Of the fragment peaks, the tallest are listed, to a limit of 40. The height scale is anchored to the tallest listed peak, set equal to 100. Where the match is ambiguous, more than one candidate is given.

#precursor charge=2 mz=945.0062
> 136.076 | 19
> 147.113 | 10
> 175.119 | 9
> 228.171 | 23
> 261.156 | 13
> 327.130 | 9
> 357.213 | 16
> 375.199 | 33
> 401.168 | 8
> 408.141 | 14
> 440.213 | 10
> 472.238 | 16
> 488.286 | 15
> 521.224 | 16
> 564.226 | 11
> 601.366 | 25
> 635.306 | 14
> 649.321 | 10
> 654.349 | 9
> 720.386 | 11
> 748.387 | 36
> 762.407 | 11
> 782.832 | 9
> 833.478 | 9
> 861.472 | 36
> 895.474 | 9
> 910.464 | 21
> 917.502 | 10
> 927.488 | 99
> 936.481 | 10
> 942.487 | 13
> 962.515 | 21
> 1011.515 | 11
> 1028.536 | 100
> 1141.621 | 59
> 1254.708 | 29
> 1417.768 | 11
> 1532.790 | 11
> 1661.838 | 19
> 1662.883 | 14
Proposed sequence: VKEDYLITPNDLINNK
Match confidence: 99%
Other candidates: none
PTMs: none
Formula: C84H137N21O28
Theoretical neutral mass: 1887.9942 Da
Intensity explained: 85%
Cleavages seen: 13 of 15
Observed mass: 1887.998 Da
Explained peaks: 147.113 (y1); 261.156 (y2); 375.199 (y3); 488.286 (y4); 601.366 (y5); 927.488 (y8); 1028.536 (y9); 1141.621 (y10); 1254.708 (y11); 1417.768 (y12); 1532.790 (y13); 1661.838 (y14); 895.474 (y15(2+)); 228.171 (b2); 357.213 (b3); 472.238 (b4); 635.306 (b5); 748.387 (b6); 861.472 (b7); 962.515 (b8); 910.464 (y8-17); 1011.515 (y9-17); 833.478 (a7); 327.130 (internal-PND); 408.141 (internal-EDY); 440.213 (internal-PNDL); 521.224 (internal-EDYL); 136.076 (immonium Y)

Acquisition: Taxonomy: Maribacter sp. MAR_2009_72. Digested with trypsin. The mass spectrometer used was Q Exactive HF, with HCD as the fragmentation method.